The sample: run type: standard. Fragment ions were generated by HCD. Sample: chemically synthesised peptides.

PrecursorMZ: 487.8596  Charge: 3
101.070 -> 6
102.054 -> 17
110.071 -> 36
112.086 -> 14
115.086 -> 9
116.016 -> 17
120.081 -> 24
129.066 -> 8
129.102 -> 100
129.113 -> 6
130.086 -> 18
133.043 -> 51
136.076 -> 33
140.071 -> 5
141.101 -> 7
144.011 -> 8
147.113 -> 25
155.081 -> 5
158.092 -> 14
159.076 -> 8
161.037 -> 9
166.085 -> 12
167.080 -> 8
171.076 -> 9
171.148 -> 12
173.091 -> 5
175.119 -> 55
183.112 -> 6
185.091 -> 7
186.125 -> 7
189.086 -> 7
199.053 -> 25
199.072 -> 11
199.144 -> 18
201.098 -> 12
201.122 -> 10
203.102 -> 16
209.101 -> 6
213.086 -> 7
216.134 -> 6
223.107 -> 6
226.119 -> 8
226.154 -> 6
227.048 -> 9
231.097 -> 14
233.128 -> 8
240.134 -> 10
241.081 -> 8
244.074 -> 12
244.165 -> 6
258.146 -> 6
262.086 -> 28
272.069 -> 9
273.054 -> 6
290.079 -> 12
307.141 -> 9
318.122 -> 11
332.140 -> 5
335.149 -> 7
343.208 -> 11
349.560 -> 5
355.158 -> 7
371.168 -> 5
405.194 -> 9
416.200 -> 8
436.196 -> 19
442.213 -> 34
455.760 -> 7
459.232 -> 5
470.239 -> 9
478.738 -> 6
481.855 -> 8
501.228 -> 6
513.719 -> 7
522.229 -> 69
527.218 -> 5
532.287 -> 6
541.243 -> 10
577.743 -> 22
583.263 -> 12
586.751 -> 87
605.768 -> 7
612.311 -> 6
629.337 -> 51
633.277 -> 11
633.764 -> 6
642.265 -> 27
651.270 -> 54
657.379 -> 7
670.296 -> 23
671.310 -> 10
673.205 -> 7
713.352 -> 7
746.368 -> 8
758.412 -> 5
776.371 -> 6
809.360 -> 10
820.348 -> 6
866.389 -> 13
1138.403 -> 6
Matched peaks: 102.054 (E immonium), 112.086 (R-17 immonium), 120.081 (F immonium), 129.113 (R immonium), 133.043 (a1), 158.092 (y1-17), 175.119 (y1), 262.086 (a2), 272.069 (b2-18), 290.079 (b2), 318.122 (y2-17), 335.149 (y2), 436.196 (y3), 442.213 (y7^2), 481.855 (parent-18^3), 513.719 (y8-17^2), 522.229 (y8^2), 577.743 (y9-18^2), 583.263 (y4), 586.751 (y9^2), 642.265 (y10-18^2), 651.270 (y10^2), 670.296 (y5), 866.389 (y7-17)
Proposed sequence: C(+57.02)EEC(+57.02)GRSFTC(+57.02)R
Match confidence: confident
Molecular formula: C55H88N20O21S3; Theoretical neutral mass: 1460.5595 Da; Error: -1.7 ppm; Bonds covered: 9 of 10; Measured neutral mass: 1460.557 Da; Order not fixed by the main ion series: G5-R6